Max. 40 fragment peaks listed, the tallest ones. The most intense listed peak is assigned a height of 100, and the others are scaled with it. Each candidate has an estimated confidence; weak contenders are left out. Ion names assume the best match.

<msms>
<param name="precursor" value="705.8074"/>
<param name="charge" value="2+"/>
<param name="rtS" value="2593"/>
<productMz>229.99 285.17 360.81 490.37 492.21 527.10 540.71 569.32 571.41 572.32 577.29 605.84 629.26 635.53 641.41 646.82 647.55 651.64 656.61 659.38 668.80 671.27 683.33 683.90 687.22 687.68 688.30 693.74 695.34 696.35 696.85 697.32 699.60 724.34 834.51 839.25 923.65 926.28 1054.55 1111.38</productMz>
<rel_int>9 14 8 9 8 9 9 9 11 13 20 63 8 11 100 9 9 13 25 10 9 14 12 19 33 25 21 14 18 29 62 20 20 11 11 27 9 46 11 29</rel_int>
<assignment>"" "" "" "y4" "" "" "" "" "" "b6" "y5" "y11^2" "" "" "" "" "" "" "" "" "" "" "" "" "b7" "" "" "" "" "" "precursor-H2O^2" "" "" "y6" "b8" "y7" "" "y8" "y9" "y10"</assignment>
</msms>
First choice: AEVGQSDFSEGER
Probability correct: 99%
Modifications: none; Error: -4.0 ppm; Explained intensity: 41%; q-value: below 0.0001; Taxon: Prymnesium parvum; Precursor neutral mass: 1409.600 Da; Residues whose order the peaks leave open: A1-E2, E10-R13

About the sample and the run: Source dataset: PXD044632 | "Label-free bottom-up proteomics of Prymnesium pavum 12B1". Biological source: Prymnesium parvum. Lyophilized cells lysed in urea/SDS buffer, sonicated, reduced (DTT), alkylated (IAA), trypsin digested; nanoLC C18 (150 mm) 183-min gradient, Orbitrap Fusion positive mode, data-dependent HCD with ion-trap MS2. Recorded for this sample: strain: 12B1; material: lyophilized cell pellet; extract: tryptic peptides (urea/SDS lysate). Proteins were proteolysed with trypsin. MS2 spectra: CID, acquired on Orbitrap Fusion. Low-resolution MS/MS; allow 0.5 m/z on fragment masses.